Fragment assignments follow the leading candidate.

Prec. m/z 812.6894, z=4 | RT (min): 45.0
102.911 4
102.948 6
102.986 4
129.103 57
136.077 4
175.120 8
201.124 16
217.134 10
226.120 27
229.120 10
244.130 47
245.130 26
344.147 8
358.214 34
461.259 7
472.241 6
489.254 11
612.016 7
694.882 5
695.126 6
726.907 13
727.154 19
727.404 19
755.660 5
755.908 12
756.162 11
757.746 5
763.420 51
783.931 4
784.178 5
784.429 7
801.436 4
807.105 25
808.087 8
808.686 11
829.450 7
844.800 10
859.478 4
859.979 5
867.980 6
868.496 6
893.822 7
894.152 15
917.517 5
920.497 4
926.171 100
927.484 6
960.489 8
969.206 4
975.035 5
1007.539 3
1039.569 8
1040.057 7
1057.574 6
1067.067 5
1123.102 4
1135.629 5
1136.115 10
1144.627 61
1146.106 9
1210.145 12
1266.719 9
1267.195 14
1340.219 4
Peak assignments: 175.120: y1, 201.124: a2, 217.134: int(PF-CO), 229.120: b2, 244.130: int(DK), 245.130: int(PF), 344.147: b3, 358.214: int(PFL), 472.241: b4, 489.254: int(PFLM), 612.016: y17³⁺, 726.907: y26⁴⁺, 727.154: y26⁴⁺+i, 727.404: y26⁴⁺+2i, 755.660: y27⁴⁺, 755.908: y27⁴⁺+i, 756.162: y27⁴⁺+2i, 763.420: y21³⁺, 783.931: y28⁴⁺, 784.178: y28⁴⁺+i, 784.429: y28⁴⁺+2i, 807.105: y22³⁺, 829.450: b7, 844.800: y23³⁺, 859.478: y16-NH3²⁺, 859.979: y16-NH3²⁺+i, 867.980: y16²⁺, 893.822: y24³⁺, 894.152: y24³⁺+i, 917.517: y17²⁺, 926.171: y25³⁺, 960.489: b8, 975.035: y18²⁺, 1039.569: y19²⁺, 1135.629: y21-H2O²⁺, 1136.115: y21-NH3²⁺, 1144.627: y21²⁺, 1210.145: y22²⁺, 1340.219: y24²⁺
Likeliest peptide: DIDKPFLMPIEDVFSITGRGTVVTGRVER [0.90]
Modified residues: none
Theoretical neutral mass: 3246.7071 Da
Error: +6.6 ppm
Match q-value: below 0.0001
From protein: Elongation factor Tu (tuf, A0A1M6M036)
Protein positions: 211-239
Neutral mass: 3246.728 Da
Stretches of unproven order: P9-I10, F14-E28

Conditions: This sample is of Desulfofundulus sp. TPOSR origin. The sample: strain: TPOSR (DSM 110707); genome: GCF_011393055.1; material: cells; treatment: lactate (20 mM) as electron donor; time: mid-exponential phase. Digestion protease: trypsin. The peptide ions were fragmented by HCD; the mass spectrometer was Orbitrap Exploris 480.